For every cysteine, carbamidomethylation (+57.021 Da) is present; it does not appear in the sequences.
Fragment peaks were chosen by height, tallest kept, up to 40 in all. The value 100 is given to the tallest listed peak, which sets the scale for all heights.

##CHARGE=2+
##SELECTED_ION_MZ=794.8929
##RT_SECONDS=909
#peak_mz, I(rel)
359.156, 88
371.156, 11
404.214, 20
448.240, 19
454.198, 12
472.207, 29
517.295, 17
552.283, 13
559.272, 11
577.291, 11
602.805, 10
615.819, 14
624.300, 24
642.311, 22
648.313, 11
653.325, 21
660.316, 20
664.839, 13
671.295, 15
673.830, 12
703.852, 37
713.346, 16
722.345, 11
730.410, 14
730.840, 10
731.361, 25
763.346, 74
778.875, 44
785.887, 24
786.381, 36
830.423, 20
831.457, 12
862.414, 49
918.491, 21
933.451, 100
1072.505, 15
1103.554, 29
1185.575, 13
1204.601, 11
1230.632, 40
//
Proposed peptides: {"KDDPSQSTNVLGEAK": "confident, 99%"}
Mods: none
Monoisotopic mass: 1587.7740 Da
Precursor mass error: -1.8 ppm
Cleavages seen: 7 of 14
From protein: Immunoglobulin G-binding protein A (spa, P38507)
Peptide ends: one end was not made by the enzyme
What each peak is: 404.214 is y4 | 517.295 is y5 | 730.410 is y7 | 831.457 is y8 | 918.491 is y9 | 1230.632 is y12 | 615.819 is y12++ | 730.840 is y14++ | 359.156 is b3 | 671.295 is b6 | 1185.575 is b11 | 371.156 is b7-NH3++ | 785.887 is prec-H2O++ | 786.381 is prec-NH3++

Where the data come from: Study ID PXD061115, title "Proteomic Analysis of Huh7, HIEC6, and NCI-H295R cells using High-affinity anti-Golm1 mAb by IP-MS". Source organism: Homo sapiens. Recorded for this sample: strain: NCI-H295R; treatment: anti-Golm1 (GP73) antibody pull-down; extract: immunoprecipitation. Protease: trypsin. Run on Bruker Daltonics timsTOF series.